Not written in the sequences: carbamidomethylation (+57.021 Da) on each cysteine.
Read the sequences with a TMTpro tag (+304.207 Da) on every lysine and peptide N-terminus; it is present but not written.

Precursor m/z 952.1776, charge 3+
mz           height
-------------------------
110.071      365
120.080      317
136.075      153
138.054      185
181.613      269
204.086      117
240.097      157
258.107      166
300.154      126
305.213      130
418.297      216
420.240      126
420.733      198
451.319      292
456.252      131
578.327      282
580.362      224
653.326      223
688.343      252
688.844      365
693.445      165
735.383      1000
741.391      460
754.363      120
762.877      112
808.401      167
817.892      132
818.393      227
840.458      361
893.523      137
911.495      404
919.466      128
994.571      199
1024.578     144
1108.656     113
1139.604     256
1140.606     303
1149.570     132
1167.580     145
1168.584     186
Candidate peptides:
  DSLDPSFTHAMQLLTAEIEK - 99%
Modified residues: only the fixed ones | Chemical formula: C114[13C]14H206N26[15N]4O40S | Theoretical neutral mass: 2853.5079 Da | Share of listed intensity explained: 49% | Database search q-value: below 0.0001 | Protein's organism: Homo sapiens | Neutral mass: 2853.511 Da | Stretches of unproven order: S2-D4, P5-S6, F7-T8, H9-A10, M11-Q12, A16-E17
Assignments:
| m/z | ion |
|---|---|
| 110.071 | imm H |
| 120.080 | imm F |
| 305.213 | intact tag |
| 420.240 | b1 |
| 451.319 | y1 |
| 580.362 | y2 |
| 688.343 | b10^2 |
| 688.844 | b10^2 isotope |
| 693.445 | y3 |
| 735.383 | b4 |
| 817.892 | b12^2 |
| 818.393 | b12^2 isotope |
| 893.523 | y5 |
| 919.466 | b6 |
| 994.571 | y6 |
| 1149.570 | b8-H2O |
| 1167.580 | b8 |
| 1168.584 | b8 isotope |

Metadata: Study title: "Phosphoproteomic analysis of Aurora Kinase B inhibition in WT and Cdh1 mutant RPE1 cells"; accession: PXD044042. Organism(s): Homo sapiens. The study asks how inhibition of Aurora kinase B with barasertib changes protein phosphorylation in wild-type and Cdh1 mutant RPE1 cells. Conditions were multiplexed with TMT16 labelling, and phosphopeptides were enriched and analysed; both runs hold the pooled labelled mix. Conditions of this sample: strain: RPE1; material: cells; tmt mix: wild type and Cdh1 mutant, barasertib and untreated. The protein sample was treated with trypsin for digestion. Peptides were fragmented with HCD and the spectra were recorded on Orbitrap Eclipse.